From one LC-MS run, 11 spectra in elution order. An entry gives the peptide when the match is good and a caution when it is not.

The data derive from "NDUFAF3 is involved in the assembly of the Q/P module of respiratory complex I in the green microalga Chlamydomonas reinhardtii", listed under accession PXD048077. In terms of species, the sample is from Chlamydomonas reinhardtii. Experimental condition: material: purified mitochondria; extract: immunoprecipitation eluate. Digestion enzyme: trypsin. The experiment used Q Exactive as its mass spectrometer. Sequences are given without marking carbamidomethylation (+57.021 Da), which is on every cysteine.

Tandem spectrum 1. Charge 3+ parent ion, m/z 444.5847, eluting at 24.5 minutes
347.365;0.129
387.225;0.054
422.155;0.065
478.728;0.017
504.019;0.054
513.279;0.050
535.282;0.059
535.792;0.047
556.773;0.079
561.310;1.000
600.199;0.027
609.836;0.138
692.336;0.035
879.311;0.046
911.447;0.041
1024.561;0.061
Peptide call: LPPLPPREDAAR
Reliability: 0.40
Next best: KVEFGLPDLASR (confidence 0.15)
Different peptides fit this precursor.
Observed mass: 1330.732 Da
Peaks accounted for (first sequence): y9 = 1024.561, y10^2+ = 561.310, y11^2+ = 609.836, b10-NH3^2+ = 535.282

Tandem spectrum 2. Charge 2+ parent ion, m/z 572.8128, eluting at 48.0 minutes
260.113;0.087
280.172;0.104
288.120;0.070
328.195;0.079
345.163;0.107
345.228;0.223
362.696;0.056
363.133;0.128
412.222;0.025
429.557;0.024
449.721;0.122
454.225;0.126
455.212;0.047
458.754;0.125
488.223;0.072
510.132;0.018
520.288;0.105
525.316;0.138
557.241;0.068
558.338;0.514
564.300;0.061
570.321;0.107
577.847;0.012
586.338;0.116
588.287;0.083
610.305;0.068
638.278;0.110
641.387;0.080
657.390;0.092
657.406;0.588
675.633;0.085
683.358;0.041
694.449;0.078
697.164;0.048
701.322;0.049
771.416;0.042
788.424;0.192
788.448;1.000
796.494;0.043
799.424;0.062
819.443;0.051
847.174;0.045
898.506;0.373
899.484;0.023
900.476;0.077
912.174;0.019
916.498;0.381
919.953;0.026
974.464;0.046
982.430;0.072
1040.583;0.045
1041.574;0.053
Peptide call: DLQMVNVGLR
Reliability: 0.99
From protein: Prohibitin (CHLRE_02g088000v5, A8I8V6); Taxon: Chlamydomonas reinhardtii; Observed mass: 1143.611 Da; Order not shown by the fragments: D1-L2, G8-R10
Peaks accounted for: y3 = 345.228, y5 = 558.338, y6 = 657.406, y7 = 788.448, y8 = 916.498, y8^2+ = 458.754, b4 = 488.223, b6 = 701.322, y3-NH3 = 328.195, y7-NH3 = 771.416, y8-NH3 = 899.484, precursor-NH3^2+ = 564.300, int. MVN = 345.163

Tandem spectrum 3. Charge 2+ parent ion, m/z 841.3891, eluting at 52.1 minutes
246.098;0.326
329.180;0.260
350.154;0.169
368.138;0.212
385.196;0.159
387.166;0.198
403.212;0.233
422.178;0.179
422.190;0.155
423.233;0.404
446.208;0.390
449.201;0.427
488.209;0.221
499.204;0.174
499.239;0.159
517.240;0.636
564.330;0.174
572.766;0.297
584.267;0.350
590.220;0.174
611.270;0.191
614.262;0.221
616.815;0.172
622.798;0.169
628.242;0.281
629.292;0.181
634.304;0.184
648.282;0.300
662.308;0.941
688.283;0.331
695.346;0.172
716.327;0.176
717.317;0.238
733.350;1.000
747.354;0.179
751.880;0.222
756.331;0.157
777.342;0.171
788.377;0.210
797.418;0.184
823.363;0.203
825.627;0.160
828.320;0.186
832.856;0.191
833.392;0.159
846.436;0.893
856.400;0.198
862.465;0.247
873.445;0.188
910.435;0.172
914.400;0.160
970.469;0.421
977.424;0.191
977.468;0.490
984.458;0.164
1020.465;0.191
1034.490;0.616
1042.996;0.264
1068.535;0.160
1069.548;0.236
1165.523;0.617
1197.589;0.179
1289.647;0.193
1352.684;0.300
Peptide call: AMSLNMGMLASNDQAK
Reliability: 0.90
From protein: Mitochondrial substrate carrier protein (CHLRE_16g672650v5, A0A2K3CVN0); Taxon: Chlamydomonas reinhardtii; Observed mass: 1680.764 Da; Order not shown by the fragments: A1-N5, S11-K16
Peaks accounted for: y6 = 662.308, y7 = 733.350, y8 = 846.436, y9 = 977.468, y10 = 1034.490, y11 = 1165.523, b5 = 517.240, b6 = 648.282, b10 = 1020.465, y3-NH3 = 329.180, b7-NH3 = 688.283, int. MSLN = 446.208

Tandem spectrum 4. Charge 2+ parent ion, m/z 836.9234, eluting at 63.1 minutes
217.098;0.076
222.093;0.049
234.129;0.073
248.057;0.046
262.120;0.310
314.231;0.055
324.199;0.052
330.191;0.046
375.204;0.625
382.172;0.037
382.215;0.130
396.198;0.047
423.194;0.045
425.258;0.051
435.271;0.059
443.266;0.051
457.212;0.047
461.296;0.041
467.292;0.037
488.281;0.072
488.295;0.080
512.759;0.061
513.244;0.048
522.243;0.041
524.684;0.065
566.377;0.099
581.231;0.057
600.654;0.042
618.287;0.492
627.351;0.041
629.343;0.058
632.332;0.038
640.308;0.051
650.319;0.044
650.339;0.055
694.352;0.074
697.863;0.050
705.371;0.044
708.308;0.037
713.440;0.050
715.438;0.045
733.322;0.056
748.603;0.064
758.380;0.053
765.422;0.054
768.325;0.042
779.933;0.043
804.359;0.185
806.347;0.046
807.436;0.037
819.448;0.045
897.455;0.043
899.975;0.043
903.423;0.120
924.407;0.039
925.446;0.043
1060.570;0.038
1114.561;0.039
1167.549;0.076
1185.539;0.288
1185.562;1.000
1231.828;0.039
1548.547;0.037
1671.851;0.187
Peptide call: FNLIPANVADPGADMK
Reliability: 0.90
Observed mass: 1671.832 Da; Order not shown by the fragments: F1-N2, P5-N7, D10-K16
Peaks accounted for: y7 = 733.322, y8 = 804.359, y9 = 903.423, y12 = 1185.562, b2 = 262.120, b3 = 375.204, y12-H2O = 1167.549

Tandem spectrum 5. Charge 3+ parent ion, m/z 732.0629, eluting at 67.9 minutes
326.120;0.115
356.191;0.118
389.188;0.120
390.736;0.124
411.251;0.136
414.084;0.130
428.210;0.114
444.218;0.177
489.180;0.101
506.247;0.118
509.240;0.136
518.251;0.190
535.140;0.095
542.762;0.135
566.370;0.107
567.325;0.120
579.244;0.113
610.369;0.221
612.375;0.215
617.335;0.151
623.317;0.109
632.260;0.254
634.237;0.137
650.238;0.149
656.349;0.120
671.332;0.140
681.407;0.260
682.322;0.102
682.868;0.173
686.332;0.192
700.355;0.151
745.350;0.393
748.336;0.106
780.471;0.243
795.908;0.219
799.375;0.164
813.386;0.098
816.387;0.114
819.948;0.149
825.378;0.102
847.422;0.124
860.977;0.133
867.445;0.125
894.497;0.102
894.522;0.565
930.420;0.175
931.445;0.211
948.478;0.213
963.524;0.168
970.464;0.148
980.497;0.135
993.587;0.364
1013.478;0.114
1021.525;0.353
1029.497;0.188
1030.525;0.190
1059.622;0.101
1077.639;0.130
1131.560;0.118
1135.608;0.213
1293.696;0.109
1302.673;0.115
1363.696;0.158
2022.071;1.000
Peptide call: ATPGFSGADLANVVNVAALHAAK
Reliability: 0.90
From protein: AAA+ ATPase domain-containing protein (CHLRE_13g568400v5, A0A2K3CZG9); Taxon: Chlamydomonas reinhardtii; Observed mass: 2193.167 Da; Order not shown by the fragments: A1-T2, P3-F5, S6-V13, A18-K23
Peaks accounted for: y6 = 610.369, y7 = 681.407, y8 = 780.471, y8^2+ = 390.736, y9 = 894.522, y10 = 993.587, y18^2+ = 860.977, y21 = 2022.071, b11-H2O = 970.464, b21-NH3^2+ = 980.497, int. NVAA = 356.191

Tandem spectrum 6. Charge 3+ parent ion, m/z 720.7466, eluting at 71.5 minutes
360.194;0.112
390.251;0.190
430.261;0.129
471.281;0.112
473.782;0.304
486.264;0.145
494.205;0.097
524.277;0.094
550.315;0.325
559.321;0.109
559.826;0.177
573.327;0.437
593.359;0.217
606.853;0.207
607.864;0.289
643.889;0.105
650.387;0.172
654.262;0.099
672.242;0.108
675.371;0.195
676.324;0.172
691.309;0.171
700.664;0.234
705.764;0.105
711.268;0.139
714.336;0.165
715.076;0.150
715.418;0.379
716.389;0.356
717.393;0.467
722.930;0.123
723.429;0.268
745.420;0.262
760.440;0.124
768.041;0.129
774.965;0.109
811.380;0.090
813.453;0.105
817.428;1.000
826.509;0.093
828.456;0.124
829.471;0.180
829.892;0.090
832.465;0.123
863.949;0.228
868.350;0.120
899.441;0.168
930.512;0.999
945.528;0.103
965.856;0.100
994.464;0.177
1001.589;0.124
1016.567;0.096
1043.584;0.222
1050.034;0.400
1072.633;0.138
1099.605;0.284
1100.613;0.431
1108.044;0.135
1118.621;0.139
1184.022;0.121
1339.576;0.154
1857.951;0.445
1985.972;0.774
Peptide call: SAISFKPTLATILTPETLEK
Reliability: 0.90
From protein: F-ATPase gamma subunit (CHLRE_15g635850v5, A0A2K3CWG2); Taxon: Chlamydomonas reinhardtii; Observed mass: 2159.218 Da; Order not shown by the fragments: S1-A2, I3-P7, P15-K20
Peaks accounted for: y6 = 716.389, y7 = 817.428, y8 = 930.512, y9 = 1043.584, y13^2+ = 715.418, y18^2+ = 1001.589, b8 = 832.465, b9 = 945.528, b10 = 1016.567, b11^2+ = 559.321, b14^2+ = 722.930, b11-H2O = 1099.605, b11-NH3 = 1100.613, b11-H2O^2+ = 550.315, b12-H2O^2+ = 606.853, precursor-NH3^3+ = 715.076

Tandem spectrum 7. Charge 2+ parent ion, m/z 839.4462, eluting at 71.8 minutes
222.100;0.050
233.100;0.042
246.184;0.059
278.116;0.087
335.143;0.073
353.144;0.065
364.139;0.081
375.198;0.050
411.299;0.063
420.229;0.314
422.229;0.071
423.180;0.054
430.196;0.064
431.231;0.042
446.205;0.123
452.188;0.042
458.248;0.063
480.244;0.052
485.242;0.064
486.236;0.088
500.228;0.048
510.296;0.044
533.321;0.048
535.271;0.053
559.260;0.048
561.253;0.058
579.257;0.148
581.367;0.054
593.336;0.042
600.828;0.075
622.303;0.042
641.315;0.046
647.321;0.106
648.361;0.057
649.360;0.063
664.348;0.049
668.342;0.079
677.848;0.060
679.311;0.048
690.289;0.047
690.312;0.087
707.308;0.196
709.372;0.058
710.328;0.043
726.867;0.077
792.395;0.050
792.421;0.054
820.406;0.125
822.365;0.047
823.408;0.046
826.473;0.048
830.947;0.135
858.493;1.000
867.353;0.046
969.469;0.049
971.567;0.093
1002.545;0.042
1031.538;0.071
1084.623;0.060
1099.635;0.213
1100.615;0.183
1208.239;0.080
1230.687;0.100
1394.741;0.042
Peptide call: GGLGYMQIPILADTTK
Reliability: 0.90
From protein: thioredoxin-dependent peroxiredoxin (CHLRE_17g743897v5, A0A2K3CRX7); Taxon: Chlamydomonas reinhardtii; Observed mass: 1676.878 Da; Order not shown by the fragments: G1-Y5, P9-I10, A12-K16
Peaks accounted for: y5 = 535.271, y6 = 648.361, y8 = 858.493, y9 = 971.567, y10 = 1099.635, y11 = 1230.687, b6 = 579.257, b7 = 707.308, b8 = 820.406, b6-H2O = 561.253, b7-NH3 = 690.289, precursor-NH3^2+ = 830.947

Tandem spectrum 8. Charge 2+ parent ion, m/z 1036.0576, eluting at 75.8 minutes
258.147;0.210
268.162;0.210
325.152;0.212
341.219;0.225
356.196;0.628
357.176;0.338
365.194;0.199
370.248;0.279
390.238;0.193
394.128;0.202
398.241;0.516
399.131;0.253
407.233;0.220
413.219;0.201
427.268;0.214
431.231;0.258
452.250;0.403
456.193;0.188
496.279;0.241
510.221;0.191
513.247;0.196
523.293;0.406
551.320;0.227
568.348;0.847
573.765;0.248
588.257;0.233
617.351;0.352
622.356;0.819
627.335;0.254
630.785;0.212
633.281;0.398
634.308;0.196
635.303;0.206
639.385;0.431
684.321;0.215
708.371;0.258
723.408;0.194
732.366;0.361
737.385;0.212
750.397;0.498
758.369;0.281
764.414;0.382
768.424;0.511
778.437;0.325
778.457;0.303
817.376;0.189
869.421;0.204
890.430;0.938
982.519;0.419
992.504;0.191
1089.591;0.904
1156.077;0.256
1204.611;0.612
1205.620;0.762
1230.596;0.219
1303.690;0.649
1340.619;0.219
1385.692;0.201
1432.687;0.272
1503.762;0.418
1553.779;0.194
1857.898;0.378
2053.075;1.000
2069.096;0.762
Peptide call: VLNAGLAEVDPDLFDIIEK
Reliability: 0.90
From protein: Serine hydroxymethyltransferase (shmt, Q8W4V3); Taxon: Chlamydomonas reinhardtii; Observed mass: 2070.101 Da; Order not shown by the fragments: V1-A4, G5-L6, P11-L13, D15-K19
Peaks accounted for: y5 = 617.351, y6 = 764.414, y9 = 1089.591, y10 = 1204.611, y11 = 1303.690, y13 = 1503.762, b4 = 398.241, b6 = 568.348, b7 = 639.385, b8 = 768.424, b10 = 982.519, y2-H2O = 258.147, b6-NH3 = 551.320, b7-NH3 = 622.356, a4 = 370.248, int. LNAG = 356.196, y10 isotope = 1205.620

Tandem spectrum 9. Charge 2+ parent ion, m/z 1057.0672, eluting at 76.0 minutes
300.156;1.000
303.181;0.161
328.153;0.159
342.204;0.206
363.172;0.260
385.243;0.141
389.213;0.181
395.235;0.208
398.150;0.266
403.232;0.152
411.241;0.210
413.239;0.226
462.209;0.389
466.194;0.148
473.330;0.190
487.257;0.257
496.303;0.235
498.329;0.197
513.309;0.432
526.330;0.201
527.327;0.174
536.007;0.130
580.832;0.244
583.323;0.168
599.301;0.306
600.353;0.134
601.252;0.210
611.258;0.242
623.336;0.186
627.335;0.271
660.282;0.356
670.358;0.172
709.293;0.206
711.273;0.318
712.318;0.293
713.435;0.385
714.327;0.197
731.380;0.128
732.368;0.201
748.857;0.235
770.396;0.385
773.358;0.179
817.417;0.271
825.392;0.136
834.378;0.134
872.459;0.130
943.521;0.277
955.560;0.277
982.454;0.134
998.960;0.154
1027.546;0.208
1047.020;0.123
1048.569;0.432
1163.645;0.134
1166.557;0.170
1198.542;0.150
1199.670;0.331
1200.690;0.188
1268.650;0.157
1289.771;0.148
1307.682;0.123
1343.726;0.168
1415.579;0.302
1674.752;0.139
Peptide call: IDALLDEGSPFLELSPLAGR
Reliability: 0.99
From protein: methylcrotonoyl-CoA carboxylase (CHLRE_03g181200v5, A0A2K3DXT5); Taxon: Chlamydomonas reinhardtii; Observed mass: 2112.120 Da; Order not shown by the fragments: I1-A3, D6-E7, G8-S9, P10-F11, L12-E13, P16-L17, A18-R20
Peaks accounted for: y3 = 303.181, y5 = 513.309, y6 = 600.353, y7 = 713.435, y9 = 955.560, y11 = 1199.670, y13 = 1343.726, b3 = 300.156, b4 = 413.239, b5 = 526.330, b7 = 770.396, y6-NH3 = 583.323, b4-H2O = 395.235, b6-H2O = 623.336, a4 = 385.243, a5 = 498.329, precursor-NH3^2+ = 1048.569, int. LLD = 342.204, int. PFLE = 487.257

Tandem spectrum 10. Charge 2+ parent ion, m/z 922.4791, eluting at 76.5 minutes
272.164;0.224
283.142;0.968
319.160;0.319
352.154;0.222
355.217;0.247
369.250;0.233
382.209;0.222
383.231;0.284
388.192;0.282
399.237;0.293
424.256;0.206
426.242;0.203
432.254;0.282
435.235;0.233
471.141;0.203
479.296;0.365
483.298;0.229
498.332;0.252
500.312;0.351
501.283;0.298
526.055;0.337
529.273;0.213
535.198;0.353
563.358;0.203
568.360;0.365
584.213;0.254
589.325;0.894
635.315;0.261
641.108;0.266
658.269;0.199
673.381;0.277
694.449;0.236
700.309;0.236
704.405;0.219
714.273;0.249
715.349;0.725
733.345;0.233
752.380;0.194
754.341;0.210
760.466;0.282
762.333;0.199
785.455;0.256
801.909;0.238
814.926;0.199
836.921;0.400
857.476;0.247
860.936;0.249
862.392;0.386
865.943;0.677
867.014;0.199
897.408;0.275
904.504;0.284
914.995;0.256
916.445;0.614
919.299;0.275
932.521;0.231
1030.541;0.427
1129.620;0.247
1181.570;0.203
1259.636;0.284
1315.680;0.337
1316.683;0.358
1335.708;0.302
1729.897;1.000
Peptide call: NPAVFGEVLNDVEELAK
Reliability: 0.90
From protein: GCK domain-containing protein (CHLRE_03g144827v5, A0A2K3DV93); Taxon: Chlamydomonas reinhardtii; Observed mass: 1842.944 Da; Order not shown by the fragments: P2-A3, G6-E7, L9-V12, E13-K17
Peaks accounted for: y5 = 589.325, y9 = 1030.541, y10 = 1129.620, y12 = 1315.680, y16 = 1729.897, b3 = 283.142, b4 = 382.209, b5 = 529.273, b7 = 715.349, a5 = 501.283, y12 isotope = 1316.683

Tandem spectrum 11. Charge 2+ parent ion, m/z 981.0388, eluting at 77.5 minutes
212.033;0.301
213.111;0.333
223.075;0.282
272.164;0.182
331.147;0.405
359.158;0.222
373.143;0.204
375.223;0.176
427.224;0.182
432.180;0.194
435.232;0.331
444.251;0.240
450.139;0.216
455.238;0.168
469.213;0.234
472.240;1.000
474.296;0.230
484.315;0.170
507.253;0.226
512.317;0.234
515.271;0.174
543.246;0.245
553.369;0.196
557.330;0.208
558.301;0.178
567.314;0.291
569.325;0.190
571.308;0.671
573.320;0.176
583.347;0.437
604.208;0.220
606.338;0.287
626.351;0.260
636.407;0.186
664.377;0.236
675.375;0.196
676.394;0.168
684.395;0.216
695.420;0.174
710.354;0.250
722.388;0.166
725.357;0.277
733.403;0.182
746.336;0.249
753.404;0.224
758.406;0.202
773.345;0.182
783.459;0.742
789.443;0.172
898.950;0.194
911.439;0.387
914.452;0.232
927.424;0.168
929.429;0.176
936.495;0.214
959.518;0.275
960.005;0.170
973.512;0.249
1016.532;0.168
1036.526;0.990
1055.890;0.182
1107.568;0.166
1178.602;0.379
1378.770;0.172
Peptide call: ATEGIIVVAATNFAEVLDK
Reliability: 0.90
From protein: AAA+ ATPase domain-containing protein (CHLRE_13g568400v5, A0A2K3CZG9); Taxon: Chlamydomonas reinhardtii; Observed mass: 1960.063 Da; Order not shown by the fragments: A1-G4, I6-V7, T11-E15, L17-K19
Peaks accounted for: y3 = 375.223, y4 = 474.296, y9 = 1036.526, y10 = 1107.568, y11 = 1178.602, b4 = 359.158, b5 = 472.240, b7 = 684.395, b8 = 783.459, y18-H2O^2+ = 936.495, b6-H2O = 567.314